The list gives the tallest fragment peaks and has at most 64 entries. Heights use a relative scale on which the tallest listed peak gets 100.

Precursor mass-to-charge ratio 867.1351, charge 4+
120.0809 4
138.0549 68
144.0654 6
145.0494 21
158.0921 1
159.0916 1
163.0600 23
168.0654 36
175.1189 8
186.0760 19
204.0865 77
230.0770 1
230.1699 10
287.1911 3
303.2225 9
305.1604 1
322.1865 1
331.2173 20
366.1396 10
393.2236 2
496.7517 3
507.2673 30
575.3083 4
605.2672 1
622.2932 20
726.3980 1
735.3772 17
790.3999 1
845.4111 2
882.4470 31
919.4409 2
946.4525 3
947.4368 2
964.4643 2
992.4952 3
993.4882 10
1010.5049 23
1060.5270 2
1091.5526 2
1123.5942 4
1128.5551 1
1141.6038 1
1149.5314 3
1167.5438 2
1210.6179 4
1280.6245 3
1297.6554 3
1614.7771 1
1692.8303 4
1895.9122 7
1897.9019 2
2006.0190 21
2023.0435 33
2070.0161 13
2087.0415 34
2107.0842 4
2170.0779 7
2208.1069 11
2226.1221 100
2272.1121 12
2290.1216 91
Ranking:
1. (tmt)-TPM(ox)TN(HexNAc2Hex6)SSIQFLDNAFR: probable, 90%
Explained intensity: 69%
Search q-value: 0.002
Protein's organism: Homo sapiens
Observed mass: 3464.511 Da
Order not shown by the fragments: P2-M3, T4-N5
Fragment assignments: Y1 = 2290.1216, oxonium HexNAc = 204.0865, oxonium HexNAc fragment = 138.0549, oxonium HexNAc-2H2O = 168.0654, Y0 = 2087.0415, y7 = 882.4470, y4 = 507.2673, y8 = 1010.5049, b1 = 331.2173, y5 = 622.2932, oxonium HexNAc-H2O = 186.0760, y6 = 735.3772, oxonium HexHexNAc = 366.1396, y8-NH3 = 993.4882, cleaved tag = 230.1699, a1 = 303.2225, y1 = 175.1189, b15-NH3 = 1895.9122, oxonium HexNAc fragment = 144.0654, y10 = 1210.6179, immonium F = 120.0809, y15-CH4SO = 1692.8303, y9 = 1123.5942, b3 = 575.3083, b7-H2O = 946.4525, y8-H2O = 992.4952, y11-NH3 = 1280.6245, y11 = 1297.6554, y8-H2O(2+) = 496.7517, y3 = 393.2236, b7 = 964.4643, b8-NH3 = 1060.5270, b7-NH3 = 947.4368, y5-NH3 = 605.2672, b5 = 790.3999, y2 = 322.1865, b5-CH4SO = 726.3980, y1-NH3 = 158.0921, int DN = 230.0770, y2-NH3 = 305.1604, b9-CH4SO = 1141.6038

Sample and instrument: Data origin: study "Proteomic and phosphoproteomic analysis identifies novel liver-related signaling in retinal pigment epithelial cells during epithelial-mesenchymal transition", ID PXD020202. Material from Homo sapiens was analysed. The sample: strain: hiPSC-derived retinal pigment epithelium (from IMR-90 fibroblast iPSCs); material: cells. Protein cleavage by trypsin. Data were collected on Q Exactive. Peaks come from MaxQuant's processed lists, in which most multiply charged fragments are given as 1+.